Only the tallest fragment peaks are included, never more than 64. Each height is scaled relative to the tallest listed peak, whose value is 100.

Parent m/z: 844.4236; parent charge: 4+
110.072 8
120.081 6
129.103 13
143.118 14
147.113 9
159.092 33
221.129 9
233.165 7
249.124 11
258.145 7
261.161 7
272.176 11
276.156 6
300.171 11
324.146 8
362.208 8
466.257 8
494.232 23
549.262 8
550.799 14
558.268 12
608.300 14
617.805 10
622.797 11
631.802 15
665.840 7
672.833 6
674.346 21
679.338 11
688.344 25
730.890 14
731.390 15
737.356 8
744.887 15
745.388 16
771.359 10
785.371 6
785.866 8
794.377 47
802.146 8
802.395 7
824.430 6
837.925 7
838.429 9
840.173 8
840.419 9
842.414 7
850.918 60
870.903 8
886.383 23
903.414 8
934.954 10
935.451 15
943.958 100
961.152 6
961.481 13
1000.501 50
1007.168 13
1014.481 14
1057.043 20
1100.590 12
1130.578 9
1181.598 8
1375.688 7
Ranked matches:
#1 GIWHNYDKTFLIWINEEDHTRVISMEK | 99%
Molecular formula: C154H228N40O44S
Monoisotopic mass: 3373.6554 Da
Error: +2.9 ppm
Bond coverage: 16 of 26
Species: Homo sapiens
Observed mass: 3373.665 Da
Labelled peaks:
y1: 147.113
y2: 276.156
y4: 494.232
y9: 1100.590
y9^2+: 550.799
y11^2+: 672.833
y12^2+: 737.356
y13^2+: 794.377
y14^2+: 850.918
y15^2+: 943.958
y16^2+: 1000.501
y17^2+: 1057.043
y18^2+: 1130.578
b5: 608.300
b6: 771.359
b7: 886.383
b8: 1014.481
b9^2+: 558.268
b10^2+: 631.802
b11: 1375.688
b11^2+: 688.344
b12^2+: 744.887
b13^2+: 837.925
b23^3+: 961.152
y1-H2O: 129.103
y2-H2O: 258.145
y13-H2O^2+: 785.371
y13-NH3^2+: 785.866
y15-H2O^2+: 934.954
y15-NH3^2+: 935.451
b9-H2O^2+: 549.262
b10-H2O^2+: 622.797
b11-H2O^2+: 679.338
a2: 143.118
precursor-NH3^4+: 840.173
int(TF-CO): 221.129
int(FL-CO): 233.165
int(TF): 249.124
int(FL): 261.161
int(IW-CO): 272.176
int(IW): 300.171
int(WH): 324.146
int(TFL): 362.208
H immonium: 110.072
F immonium: 120.081
W immonium: 159.092
b12^2+ isotope: 745.388
b13^2+ isotope: 838.429
precursor-NH3^4+ isotope: 840.419
b23^3+ isotope: 961.481

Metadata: The sample was sourced from Homo sapiens. The proteins had been digested by trypsin. The experiment used HCD for fragmentation.